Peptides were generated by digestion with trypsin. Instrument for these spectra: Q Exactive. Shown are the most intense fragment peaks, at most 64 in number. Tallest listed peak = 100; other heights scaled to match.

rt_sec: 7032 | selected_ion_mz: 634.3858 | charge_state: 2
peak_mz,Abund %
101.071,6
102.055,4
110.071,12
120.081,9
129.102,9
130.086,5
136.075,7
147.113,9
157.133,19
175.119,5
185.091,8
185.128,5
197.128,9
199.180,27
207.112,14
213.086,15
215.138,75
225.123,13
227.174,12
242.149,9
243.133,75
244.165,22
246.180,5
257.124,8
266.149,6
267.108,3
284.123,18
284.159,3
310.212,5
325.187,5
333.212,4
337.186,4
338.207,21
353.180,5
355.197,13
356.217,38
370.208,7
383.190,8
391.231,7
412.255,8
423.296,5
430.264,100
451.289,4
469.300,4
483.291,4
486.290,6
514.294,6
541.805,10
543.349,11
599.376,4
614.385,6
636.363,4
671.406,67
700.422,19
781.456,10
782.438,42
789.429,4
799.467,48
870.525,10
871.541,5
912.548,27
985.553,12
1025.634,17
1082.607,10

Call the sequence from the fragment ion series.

For the precursor at m/z 634.3858 in charge state 2+, the neutral mass is 1266.757 Da.

Here is the y series, read from the C-terminus and starting from water plus a proton (19.018):
y1 147.113: +128.095 = K
y2 246.180: +99.067 = V
y3 333.212: +87.032 = S
y4 430.264: +97.052 = P
y5 543.349: +113.085 = L/I
y6 614.385: +71.036 = A
y7 671.406: +57.021 = G
y8 799.467: +128.061 = Q
y9 912.548: +113.081 = L/I
y10 1025.634: +113.086 = L/I
Mass difference, last y ion to MH+: 242.13 = a gap that may be E + L/I, or K + N (this step gives no order)

b ions read from the N-terminal end; the starting point is a proton (1.007):
b2 243.133: +242.126 = a gap that may be E + L/I, or K + N (this step gives no order)
b3 356.217: +113.084 = L/I
b4 469.300: +113.083 = L/I

Sequence with mass gaps: [242.126]LLQGALPSVK. Each L may be isoleucine.

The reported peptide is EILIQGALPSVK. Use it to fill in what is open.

242.126 Da is EI, whose residues add up to 242.127.
The whole peptide comes to 1266.755 Da, against 1266.757 measured.

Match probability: 99%
Assignments: 101.071 -> Q immonium, 102.055 -> a(1), 129.102 -> y(1)-H2O, 130.086 -> y(1)-NH3, 147.113 -> y(1), 157.133 -> internal AL-CO, 185.091 -> internal PS, 185.128 -> internal AL, 199.180 -> internal IL-CO, 215.138 -> a(2), 225.123 -> b(2)-H2O, 227.174 -> internal IL, 242.149 -> internal IQ, 243.133 -> b(2), 246.180 -> y(2), 257.124 -> internal QGA, 266.149 -> internal PSV-H2O, 284.159 -> internal PSV, 333.212 -> y(3), 338.207 -> b(3)-H2O, 356.217 -> b(3), 370.208 -> internal IQGA, 391.231 -> y(8)-H2O 2+, 412.255 -> y(4)-H2O, 430.264 -> y(4), 451.289 -> b(4)-H2O, 469.300 -> b(4), 543.349 -> y(5), 614.385 -> y(6), 636.363 -> b(6)-H2O, 671.406 -> y(7), 781.456 -> y(8)-H2O, 782.438 -> y(8)-NH3, 799.467 -> y(8), 912.548 -> y(9), 1025.634 -> y(10)